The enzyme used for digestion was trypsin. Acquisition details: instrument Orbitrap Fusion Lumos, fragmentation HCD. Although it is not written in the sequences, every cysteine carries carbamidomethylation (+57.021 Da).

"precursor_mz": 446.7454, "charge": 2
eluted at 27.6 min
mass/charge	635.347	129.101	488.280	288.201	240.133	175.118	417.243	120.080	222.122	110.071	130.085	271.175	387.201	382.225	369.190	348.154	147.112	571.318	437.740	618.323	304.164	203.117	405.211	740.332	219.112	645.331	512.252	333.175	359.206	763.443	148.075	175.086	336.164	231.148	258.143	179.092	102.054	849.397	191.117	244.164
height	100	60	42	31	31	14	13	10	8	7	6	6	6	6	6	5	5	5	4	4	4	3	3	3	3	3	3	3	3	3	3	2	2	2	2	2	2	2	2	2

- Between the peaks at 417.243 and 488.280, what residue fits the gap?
  That is a gap of 71.037, so it matches alanine (A) (residue mass 71.037).

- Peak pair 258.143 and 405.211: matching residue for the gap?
  The gap is 147.068, which matches phenylalanine (F), residue mass 147.068.

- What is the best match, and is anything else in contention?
  EKFAELR - very high

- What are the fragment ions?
  102.054 a1
120.080 immonium F
175.118 y1
191.117 internal FA-CO
219.112 internal FA
240.133 b2-H2O
258.143 b2
271.175 y2-NH3
288.201 y2
348.154 internal FAE
382.225 y6^2
387.201 b3-H2O
405.211 b3
417.243 y3
437.740 precursor-H2O^2
488.280 y4
618.323 y5-NH3
635.347 y5
763.443 y6

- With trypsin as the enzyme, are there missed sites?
  After K2; 1 in total.

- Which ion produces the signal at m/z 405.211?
  The peak at m/z 405.211 is b3: the first 3 residues (EKF), charge 1+.

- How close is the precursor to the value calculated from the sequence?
  A theoretical m/z of 446.7480 puts the error at -5.8 ppm.